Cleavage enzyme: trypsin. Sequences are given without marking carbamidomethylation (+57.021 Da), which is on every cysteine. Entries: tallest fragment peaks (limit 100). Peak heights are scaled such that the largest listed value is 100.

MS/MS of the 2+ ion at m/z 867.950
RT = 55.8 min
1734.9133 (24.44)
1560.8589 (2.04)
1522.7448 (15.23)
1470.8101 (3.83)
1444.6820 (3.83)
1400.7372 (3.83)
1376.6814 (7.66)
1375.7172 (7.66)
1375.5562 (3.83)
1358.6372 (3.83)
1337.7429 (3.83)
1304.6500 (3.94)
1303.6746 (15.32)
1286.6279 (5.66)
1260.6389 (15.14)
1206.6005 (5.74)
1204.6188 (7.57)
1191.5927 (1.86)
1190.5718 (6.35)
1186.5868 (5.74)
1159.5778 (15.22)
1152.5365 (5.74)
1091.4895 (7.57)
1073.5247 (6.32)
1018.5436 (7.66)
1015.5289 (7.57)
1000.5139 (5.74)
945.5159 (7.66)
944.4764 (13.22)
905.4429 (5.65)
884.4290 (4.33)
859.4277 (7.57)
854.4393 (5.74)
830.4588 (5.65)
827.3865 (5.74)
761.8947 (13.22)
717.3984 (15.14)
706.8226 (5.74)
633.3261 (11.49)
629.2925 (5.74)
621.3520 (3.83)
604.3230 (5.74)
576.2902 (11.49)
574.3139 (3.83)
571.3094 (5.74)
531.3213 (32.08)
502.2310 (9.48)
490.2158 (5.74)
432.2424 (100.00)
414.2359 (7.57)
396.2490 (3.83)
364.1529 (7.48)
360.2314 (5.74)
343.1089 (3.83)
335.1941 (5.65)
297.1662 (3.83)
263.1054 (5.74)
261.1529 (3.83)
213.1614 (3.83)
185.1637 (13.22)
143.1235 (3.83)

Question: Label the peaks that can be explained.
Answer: 185.16 a2; 213.16 b2; 263.11 int FD; 335.19 y3; 360.23 b3; 364.15 int FDT; 414.24 y4-H2O; 432.24 y4; 531.32 y5; 571.31 y11-H2O++; 576.29 b5; 633.33 b6; 717.40 y6; 761.89 y14++; 830.46 y7; 859.43 parent-NH3++; 905.44 b9; 1000.51 b10-H2O; 1015.53 y9; 1018.54 b10; 1159.58 y11; 1186.59 b11-H2O; 1204.62 b11; 1260.64 y12; 1286.63 b12-NH3; 1303.67 b12; 1358.64 y13-NH3; 1375.72 y13; 1400.74 b13; 1522.74 y14; 1734.91 parent

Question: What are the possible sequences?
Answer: VIFDTGSANLWVPSTK
ID confidence: confident, 99%